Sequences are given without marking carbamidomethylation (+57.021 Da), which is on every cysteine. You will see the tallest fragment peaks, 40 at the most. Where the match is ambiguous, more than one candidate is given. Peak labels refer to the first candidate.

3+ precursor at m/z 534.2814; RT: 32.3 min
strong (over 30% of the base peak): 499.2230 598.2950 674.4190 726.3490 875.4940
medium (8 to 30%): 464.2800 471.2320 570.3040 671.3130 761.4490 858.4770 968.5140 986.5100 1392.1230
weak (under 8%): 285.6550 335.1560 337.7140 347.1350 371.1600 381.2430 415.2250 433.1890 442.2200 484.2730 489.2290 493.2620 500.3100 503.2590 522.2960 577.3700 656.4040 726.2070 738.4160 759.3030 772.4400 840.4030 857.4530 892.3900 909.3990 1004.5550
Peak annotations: {"y4": 464.2800, "y5 +L": 577.3700, "y6 +P": 674.4190, "y6^2+": 337.7140, "y7 +S": 761.4490, "y8 +N": 875.4940, "b4": 499.2230, "b5 +V": 598.2950, "b6 +Q": 726.3490, "b7 +N": 840.4030, "y8-NH3": 858.4770, "y9-NH3": 986.5100, "b8-H2O": 909.3990, "a4": 471.2320, "a5": 570.3040}
Top hit: HVDFVQNSPLFGLK
Confidence in the match: 99%
PTMs: none
Elemental formula: C75H113N19O20
Error: -11.6 ppm
Share of listed intensity explained: 70%
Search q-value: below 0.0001
Neutral mass: 1599.822 Da
Order taken from the database: H1-F4, F11-K14

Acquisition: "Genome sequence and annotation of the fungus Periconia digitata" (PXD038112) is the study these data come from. Taxon: Periconia digitata. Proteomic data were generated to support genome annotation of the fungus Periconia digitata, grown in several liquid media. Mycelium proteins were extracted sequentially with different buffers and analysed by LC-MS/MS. Recorded for this sample: strain: Y3 (CNCM I-4278); material: mycelium. Cleavage enzyme: trypsin. These spectra were measured on timsTOF Pro.